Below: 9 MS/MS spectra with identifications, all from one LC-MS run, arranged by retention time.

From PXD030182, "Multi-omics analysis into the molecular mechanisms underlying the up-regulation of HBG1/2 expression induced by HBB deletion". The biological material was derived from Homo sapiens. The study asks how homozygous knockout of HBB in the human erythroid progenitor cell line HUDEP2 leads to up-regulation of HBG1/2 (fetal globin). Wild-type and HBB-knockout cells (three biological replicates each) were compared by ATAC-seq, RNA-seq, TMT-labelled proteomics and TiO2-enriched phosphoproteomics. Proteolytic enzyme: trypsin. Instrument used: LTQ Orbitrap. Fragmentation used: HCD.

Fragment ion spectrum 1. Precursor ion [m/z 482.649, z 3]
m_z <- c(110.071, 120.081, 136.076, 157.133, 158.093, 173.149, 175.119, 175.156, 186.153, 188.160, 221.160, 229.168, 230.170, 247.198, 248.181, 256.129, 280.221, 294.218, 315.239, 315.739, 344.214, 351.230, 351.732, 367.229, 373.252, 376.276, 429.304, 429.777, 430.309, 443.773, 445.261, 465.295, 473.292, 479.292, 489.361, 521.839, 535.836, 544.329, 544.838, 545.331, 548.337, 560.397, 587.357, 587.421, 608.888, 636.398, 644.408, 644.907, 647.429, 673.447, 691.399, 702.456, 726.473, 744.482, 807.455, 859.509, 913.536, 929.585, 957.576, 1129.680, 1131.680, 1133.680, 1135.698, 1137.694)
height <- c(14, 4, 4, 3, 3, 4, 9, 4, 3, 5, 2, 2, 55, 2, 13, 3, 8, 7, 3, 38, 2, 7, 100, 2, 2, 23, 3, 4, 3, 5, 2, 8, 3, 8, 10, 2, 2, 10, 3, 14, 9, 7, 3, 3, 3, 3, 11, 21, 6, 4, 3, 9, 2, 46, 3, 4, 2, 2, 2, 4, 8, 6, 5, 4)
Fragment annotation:
cleaved tag 230.17
internal PSA 256.13
b1(2+) 294.22
b2(2+) 351.73
y1 376.28
b4(2+) 443.77
b5(2+) 479.29
y2 489.36
b6(2+) 535.84
y3 560.40
y4 647.43
b2 702.46
y5-18 726.47
y5 744.48
y6 859.51
a5 929.59
b5 957.58
Best hit: [TMT6plex]-K[TMT6plex]DPSALK[TMT6plex] (99%)

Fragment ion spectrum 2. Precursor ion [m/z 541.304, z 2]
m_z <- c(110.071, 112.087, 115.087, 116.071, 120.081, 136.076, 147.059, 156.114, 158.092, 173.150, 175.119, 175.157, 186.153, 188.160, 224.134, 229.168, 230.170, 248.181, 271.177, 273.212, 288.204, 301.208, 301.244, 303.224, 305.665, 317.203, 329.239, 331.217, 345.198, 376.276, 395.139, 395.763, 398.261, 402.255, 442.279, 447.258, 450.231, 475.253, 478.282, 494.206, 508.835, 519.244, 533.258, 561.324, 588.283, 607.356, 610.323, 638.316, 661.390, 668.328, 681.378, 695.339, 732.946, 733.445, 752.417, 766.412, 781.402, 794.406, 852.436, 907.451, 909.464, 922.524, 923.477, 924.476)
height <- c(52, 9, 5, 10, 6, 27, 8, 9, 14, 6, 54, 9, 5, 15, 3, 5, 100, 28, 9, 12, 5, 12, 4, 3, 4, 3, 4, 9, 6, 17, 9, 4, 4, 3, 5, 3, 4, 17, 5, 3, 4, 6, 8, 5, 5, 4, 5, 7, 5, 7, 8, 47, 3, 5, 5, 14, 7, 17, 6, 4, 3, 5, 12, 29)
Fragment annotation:
R-17 immonium 112.09
Y immonium 136.08
y1-17 158.09
y1 175.12
cleaved tag 230.17
y2-17 271.18
a1 273.21
y2 288.20
b1 301.21
internal C[+71.0371]YG 395.14
a2 447.26
b2 475.25
internal C[+71.0371]YGV 494.21
y5 607.36
a3 610.32
b3 638.32
b4 695.34
a5 766.41
y6 781.40
b5 794.41
Best hit: [+229.1629]-AC[+71.0371]YGVLR (90%)

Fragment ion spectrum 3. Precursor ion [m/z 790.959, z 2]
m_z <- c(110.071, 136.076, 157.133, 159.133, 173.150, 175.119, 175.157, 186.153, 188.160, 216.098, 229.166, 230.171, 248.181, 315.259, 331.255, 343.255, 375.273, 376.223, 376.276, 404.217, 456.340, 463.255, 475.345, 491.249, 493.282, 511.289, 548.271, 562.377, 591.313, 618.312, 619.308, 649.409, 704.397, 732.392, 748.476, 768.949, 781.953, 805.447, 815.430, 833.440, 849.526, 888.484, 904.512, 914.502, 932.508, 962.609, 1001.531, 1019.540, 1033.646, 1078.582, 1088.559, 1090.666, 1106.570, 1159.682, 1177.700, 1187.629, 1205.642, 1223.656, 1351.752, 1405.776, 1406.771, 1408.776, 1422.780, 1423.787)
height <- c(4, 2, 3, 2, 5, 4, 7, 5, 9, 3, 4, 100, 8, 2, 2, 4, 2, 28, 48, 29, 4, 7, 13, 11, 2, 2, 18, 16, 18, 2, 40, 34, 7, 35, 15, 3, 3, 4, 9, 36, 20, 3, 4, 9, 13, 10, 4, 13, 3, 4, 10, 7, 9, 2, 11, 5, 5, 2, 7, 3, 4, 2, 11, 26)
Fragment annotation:
internal SGA 216.10
cleaved tag 230.17
a1 376.22
y1 376.28
b1 404.22
a2 463.26
y2 475.35
b2 491.25
b3 548.27
y3 562.38
a4 591.31
b4 619.31
y4 649.41
a5 704.40
b5 732.39
y5 748.48
parent-18(2+) 781.95
a6 805.45
b6-18 815.43
b6 833.44
y6 849.53
a7 904.51
b7-18 914.50
b7 932.51
y7 962.61
b8-18 1001.53
b8 1019.54
y8 1033.65
a9 1078.58
b9-18 1088.56
y9 1090.67
b9 1106.57
y10-18 1159.68
y10 1177.70
b10-18 1187.63
b10 1205.64
Best hit: [+229.1629]-C[+71.0371]SGALTVSSVK[+229.1629] (90%)

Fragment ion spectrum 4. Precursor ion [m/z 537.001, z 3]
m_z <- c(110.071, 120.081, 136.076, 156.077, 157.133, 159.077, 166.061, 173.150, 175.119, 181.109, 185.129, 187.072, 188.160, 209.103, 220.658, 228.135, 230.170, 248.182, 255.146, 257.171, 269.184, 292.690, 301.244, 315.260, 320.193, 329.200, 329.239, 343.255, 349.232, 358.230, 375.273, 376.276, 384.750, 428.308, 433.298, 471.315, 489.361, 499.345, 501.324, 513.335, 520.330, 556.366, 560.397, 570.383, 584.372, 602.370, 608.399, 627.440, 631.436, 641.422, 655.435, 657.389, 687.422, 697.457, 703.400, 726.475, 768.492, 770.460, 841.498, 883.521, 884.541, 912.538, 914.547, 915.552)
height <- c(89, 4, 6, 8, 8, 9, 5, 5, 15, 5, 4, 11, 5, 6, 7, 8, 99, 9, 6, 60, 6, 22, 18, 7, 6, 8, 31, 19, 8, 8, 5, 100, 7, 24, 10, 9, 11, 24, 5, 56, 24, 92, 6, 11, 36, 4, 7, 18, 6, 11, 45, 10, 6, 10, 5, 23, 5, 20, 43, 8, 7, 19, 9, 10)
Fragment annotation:
cleaved tag 230.17
a1 315.26
b1 343.26
y1 376.28
y2 489.36
y3 560.40
b4 608.40
y4 631.44
Best hit: [TMT6plex]-IPPANGQAAAIK[TMT6plex] (90%)
Likely interfering peptide: [TMT6plex]-QLVAEAIHSGK[TMT6plex]/3 at m/z 537.66, with y2 433.30, b2 471.32, y3 520.33, b3 570.38, b4 641.42, y4 657.39, b5 770.46, b6 841.50

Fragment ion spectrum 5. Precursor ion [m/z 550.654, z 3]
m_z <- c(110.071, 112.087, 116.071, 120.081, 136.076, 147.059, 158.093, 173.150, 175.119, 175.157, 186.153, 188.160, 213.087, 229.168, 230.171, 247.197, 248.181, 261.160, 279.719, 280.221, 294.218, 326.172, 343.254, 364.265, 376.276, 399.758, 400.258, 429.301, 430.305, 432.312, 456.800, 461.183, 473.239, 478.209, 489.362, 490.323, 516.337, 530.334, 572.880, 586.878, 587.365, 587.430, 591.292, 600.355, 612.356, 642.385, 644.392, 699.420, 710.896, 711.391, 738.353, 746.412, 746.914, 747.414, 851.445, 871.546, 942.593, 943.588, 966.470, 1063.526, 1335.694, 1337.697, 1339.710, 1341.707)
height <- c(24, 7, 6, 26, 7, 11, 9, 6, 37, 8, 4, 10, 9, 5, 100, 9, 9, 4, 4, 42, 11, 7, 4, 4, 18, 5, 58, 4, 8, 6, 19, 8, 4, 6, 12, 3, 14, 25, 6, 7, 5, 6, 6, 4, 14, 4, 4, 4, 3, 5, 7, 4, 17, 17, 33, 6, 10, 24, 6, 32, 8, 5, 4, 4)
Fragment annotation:
R-17 immonium 112.09
F immonium 120.08
y1-17 158.09
y1 175.12
cleaved tag 230.17
b1(2+) 294.22
internal PDL 326.17
b3(2+) 400.26
b4(2+) 456.80
y3-17 461.18
internal PDLF 473.24
y3 478.21
b5(2+) 530.33
b6(2+) 586.88
b1 587.43
y4 591.29
y6 851.45
y7 966.47
y8 1063.53
Best hit: [+229.1629]-K[+229.1629]PDLFLC[+71.0371]ER (90%)

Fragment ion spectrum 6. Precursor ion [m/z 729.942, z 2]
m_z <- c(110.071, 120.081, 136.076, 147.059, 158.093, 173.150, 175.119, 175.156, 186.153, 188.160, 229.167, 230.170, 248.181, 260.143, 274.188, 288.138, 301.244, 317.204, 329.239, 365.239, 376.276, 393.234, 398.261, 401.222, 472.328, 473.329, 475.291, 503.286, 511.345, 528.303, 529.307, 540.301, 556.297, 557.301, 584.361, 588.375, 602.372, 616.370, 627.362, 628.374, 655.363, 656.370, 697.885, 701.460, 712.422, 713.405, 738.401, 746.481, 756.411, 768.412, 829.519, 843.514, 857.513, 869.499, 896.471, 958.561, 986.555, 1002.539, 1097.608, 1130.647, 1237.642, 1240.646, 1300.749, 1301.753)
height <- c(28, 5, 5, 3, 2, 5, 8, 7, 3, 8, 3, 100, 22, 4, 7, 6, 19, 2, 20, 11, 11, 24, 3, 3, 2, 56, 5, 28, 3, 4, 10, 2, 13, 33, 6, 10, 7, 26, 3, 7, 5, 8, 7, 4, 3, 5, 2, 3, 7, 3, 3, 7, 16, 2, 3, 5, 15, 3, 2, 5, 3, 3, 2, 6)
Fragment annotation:
cleaved tag 230.17
a1 301.24
b1 329.24
y1 376.28
internal C[+71.0371]LI 401.22
y2 473.33
a2 475.29
b2 503.29
y3-18 584.36
a3 588.38
y3 602.37
b3 616.37
y4-18 712.42
y4-17 713.41
a5 829.52
y5 843.51
b5 857.51
a6 958.56
b6 986.56
y7 1130.65
Best hit: [+229.1629]-VC[+71.0371]LIQEPK[+229.1629] (90%)

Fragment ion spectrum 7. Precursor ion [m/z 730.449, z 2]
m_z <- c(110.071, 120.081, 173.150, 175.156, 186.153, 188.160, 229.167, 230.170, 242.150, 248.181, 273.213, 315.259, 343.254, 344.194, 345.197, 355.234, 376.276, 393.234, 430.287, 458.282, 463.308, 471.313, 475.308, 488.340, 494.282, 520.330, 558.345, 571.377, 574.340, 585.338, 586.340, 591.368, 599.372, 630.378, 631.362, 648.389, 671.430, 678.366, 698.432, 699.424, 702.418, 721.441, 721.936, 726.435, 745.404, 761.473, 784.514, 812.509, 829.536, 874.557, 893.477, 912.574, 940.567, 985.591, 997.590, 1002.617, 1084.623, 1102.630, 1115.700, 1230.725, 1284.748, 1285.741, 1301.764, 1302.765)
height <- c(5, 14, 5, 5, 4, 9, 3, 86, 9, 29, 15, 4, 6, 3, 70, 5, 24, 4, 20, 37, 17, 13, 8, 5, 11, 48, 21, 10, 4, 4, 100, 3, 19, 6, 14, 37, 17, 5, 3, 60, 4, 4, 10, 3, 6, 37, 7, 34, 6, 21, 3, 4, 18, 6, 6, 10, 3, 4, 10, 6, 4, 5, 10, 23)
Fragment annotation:
cleaved tag 230.17
internal LQ 242.15
b1 345.20
internal LQL 355.23
y1 376.28
a2 430.29
b2 458.28
y2 463.31
y3 520.33
b3 586.34
y4-18 630.38
y4-17 631.36
y4 648.39
a4 671.43
b4 699.42
parent-18(2+) 721.44
parent-17(2+) 721.94
y5 761.47
a5 784.51
b5 812.51
y6 874.56
a6 912.57
b6 940.57
y7-17 985.59
b7 997.59
y7 1002.62
b8 1084.62
y8 1115.70
Best hit: [TMT6plex]-DLQLLQGSK[TMT6plex] (99%)

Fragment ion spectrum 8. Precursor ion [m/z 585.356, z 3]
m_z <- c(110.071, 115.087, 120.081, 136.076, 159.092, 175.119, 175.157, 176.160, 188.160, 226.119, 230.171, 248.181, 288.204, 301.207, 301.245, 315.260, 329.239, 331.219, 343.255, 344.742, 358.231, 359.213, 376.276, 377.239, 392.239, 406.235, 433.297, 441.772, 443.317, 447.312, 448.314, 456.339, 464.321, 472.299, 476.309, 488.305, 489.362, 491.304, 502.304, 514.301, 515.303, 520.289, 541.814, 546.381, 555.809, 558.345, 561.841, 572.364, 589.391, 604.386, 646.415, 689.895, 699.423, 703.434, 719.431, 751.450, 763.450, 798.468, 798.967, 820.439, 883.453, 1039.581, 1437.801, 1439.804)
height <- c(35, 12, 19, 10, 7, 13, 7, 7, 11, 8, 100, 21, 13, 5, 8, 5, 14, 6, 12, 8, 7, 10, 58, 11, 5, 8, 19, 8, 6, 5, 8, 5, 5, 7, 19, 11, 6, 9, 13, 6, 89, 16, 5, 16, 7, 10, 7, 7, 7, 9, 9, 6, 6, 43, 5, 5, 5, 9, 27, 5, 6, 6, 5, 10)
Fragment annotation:
F immonium 120.08
cleaved tag 230.17
a1 331.22
b1 359.21
y1 376.28
y2 491.30
b4(2+) 502.30
y3 604.39
b7(2+) 689.90
y4 751.45
Best hit: [+229.1629]-EK[+229.1629]LC[+71.0371]FLDK[+229.1629] (90%)

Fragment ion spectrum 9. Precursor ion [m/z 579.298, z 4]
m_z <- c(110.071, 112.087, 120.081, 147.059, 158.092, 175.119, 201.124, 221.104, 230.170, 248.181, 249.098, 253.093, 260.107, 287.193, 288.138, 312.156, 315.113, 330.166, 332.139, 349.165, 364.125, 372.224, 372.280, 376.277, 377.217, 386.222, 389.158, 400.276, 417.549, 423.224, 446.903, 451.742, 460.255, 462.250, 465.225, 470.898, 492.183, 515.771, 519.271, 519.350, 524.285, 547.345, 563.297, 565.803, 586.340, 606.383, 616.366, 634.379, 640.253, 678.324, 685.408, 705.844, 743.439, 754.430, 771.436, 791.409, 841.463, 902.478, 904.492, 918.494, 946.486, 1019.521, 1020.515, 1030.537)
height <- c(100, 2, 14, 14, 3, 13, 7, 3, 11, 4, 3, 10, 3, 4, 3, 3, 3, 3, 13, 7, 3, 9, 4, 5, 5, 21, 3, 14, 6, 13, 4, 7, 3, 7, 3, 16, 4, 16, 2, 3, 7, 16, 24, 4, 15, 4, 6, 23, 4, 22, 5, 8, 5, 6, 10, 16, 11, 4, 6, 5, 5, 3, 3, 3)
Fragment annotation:
H immonium 110.07
R-17 immonium 112.09
F immonium 120.08
y1-17 158.09
y1 175.12
cleaved tag 230.17
internal HD 253.09
internal MQ 260.11
b1 287.19
internal LC[+71.0371] 288.14
internal LDT-18 312.16
internal LDT 330.17
y2-17 332.14
y2 349.17
a2 372.28
b5-18(2+) 377.22
b5(2+) 386.22
b2 400.28
b6(2+) 451.74
y3 462.25
b10(3+) 470.90
b7(2+) 515.77
a3 519.35
b3 547.35
y4 563.30
a4 606.38
b4-18 616.37
b4 634.38
y5 678.32
b10(2+) 705.84
a5 743.44
b5 771.44
y6 791.41
b6 902.48
y7 904.49
y8 1019.52
b7 1030.54
Best hit: [+229.1629]-GLFSHMQQHDILDTLC[+71.0371]R (90%)